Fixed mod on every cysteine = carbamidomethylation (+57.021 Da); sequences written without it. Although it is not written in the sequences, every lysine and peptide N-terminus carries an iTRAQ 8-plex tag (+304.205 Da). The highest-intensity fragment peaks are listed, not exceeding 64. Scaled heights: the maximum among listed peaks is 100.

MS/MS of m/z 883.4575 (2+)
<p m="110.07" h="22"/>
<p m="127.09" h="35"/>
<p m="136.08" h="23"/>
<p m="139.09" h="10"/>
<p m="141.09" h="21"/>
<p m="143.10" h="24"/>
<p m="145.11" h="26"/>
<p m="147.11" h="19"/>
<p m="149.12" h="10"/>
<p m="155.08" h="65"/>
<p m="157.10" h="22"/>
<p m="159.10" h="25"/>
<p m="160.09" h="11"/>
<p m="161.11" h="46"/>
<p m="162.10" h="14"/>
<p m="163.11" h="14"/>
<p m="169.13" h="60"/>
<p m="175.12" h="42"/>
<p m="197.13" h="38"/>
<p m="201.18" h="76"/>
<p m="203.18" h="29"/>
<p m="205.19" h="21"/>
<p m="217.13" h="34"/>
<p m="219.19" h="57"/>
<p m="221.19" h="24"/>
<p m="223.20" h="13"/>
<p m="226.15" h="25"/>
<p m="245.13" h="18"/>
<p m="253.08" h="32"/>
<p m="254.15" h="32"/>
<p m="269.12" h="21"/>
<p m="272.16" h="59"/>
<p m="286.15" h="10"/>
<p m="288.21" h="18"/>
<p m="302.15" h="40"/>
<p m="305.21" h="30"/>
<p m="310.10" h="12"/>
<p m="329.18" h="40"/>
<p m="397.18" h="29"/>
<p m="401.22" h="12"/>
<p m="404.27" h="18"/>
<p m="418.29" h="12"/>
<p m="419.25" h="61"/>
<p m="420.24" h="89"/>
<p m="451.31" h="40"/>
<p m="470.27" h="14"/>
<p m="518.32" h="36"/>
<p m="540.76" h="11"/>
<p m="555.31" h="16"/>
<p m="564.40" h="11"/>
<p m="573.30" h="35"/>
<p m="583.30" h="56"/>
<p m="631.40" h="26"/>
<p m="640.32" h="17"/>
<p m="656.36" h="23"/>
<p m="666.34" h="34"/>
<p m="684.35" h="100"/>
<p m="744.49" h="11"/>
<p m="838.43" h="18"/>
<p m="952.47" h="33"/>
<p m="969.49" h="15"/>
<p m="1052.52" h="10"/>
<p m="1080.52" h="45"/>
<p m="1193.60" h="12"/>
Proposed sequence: DYTPGNQLPFGPVG (0.99)
Matched intensity: 40% | Organism: Phaeodactylum tricornutum | Measured neutral mass: 1764.900 Da | Termini: one end was not made by the enzyme | Stretches of unproven order: P4-G5, P9-F10, P12-G14
Labelled peaks: {"imm. Y": 136.08, "y2-H2O": 157.10, "y3-H2O": 254.15, "int(PGN)": 269.12, "y3": 272.16, "int(PFG)": 302.15, "tag ion": 305.21, "y4": 329.18, "int(PGNQ)": 397.18, "int(FGPV)": 401.22, "b1": 420.24, "a2": 555.31, "y6": 573.30, "b2": 583.30, "a3": 656.36, "b3-H2O": 666.34, "b3": 684.35, "b5": 838.43, "b6": 952.47, "b7": 1080.52, "b8": 1193.60}

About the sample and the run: Sample from Phaeodactylum tricornutum. Recorded for this sample: material: cells. The sample was digested using trypsin. Note that the instrument was LTQ Orbitrap Velos.